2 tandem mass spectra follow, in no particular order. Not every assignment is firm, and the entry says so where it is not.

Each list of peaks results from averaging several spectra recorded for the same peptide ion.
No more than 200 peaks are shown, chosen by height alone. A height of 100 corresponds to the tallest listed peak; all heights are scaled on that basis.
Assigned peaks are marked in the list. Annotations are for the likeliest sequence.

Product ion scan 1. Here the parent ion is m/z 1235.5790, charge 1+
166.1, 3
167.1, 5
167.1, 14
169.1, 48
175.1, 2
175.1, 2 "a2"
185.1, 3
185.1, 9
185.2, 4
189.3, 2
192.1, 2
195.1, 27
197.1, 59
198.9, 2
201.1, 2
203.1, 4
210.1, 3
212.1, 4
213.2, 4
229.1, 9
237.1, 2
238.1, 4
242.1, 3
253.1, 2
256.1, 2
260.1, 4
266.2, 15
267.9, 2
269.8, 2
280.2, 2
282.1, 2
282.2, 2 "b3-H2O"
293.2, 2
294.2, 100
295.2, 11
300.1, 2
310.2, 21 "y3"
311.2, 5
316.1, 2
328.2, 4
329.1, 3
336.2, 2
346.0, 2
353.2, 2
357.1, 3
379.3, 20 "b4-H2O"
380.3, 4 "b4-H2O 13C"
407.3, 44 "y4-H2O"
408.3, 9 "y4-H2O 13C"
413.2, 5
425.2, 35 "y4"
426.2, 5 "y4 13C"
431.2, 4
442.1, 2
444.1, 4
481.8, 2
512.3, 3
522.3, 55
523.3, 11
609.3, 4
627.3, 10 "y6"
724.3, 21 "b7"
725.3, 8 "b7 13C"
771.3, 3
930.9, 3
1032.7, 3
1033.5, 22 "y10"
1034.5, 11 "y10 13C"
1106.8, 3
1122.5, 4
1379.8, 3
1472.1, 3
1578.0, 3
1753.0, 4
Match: TTPPVLDSDGSF
Match probability: 0.90
Other contenders: none in contention
Modifications: none | Chemical formula: C54H82N12O21 | Intensity explained: 30%

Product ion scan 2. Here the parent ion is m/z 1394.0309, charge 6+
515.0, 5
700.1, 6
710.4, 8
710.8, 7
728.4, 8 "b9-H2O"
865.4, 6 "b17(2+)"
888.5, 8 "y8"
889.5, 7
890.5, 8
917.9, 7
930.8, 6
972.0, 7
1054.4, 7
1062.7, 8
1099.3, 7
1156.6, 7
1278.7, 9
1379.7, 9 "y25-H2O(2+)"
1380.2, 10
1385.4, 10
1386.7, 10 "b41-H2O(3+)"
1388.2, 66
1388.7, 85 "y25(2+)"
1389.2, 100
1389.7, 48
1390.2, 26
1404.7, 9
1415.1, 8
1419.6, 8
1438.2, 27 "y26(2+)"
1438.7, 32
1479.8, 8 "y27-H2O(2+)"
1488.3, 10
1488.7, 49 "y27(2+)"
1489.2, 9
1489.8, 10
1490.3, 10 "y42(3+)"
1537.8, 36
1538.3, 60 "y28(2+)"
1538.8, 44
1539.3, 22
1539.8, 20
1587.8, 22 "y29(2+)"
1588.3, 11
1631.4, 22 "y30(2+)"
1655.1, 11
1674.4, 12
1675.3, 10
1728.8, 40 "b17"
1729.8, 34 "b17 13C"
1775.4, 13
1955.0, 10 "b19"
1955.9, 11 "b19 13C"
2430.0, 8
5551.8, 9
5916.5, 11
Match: STSGGTAALGC(cam)LVKDYFPEPVTVSWNSGALTSGVHTFPAVLQSSGLYSLSSVVTVPSSSLGTQ(deam)TYIC(cam)NVNHKPSNTKVDK
Match probability: 0.15
Other contenders: STSGGTAALGC(cam)LVKDYFPEPVTVSWNSGALTSGVHTFPAVLQSSGLYSLSSVVTVPSSSLGTQTYIC(cam)NVN(deam)HKPSNTKVDK 0.15; STSGGTAALGC(cam)LVKDYFPEPVTVSWNSGALTSGVHTFPAVLQSSGLYSLSSVVTVPSSSLGTQTYIC(cam)N(deam)VNHKPSNTKVDK 0.15; STSGGTAALGC(cam)LVKDYFPEPVTVSWNSGALTSGVHTFPAVLQSSGLYSLSSVVTVPSSSLGTQTYIC(cam)NVNHKPSN(deam)TKVDK 0.15; none of these 0.40
Same sequence; the site is what is uncertain.

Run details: Fragmentation used: HCD. Fragment tolerance: 0.5 m/z.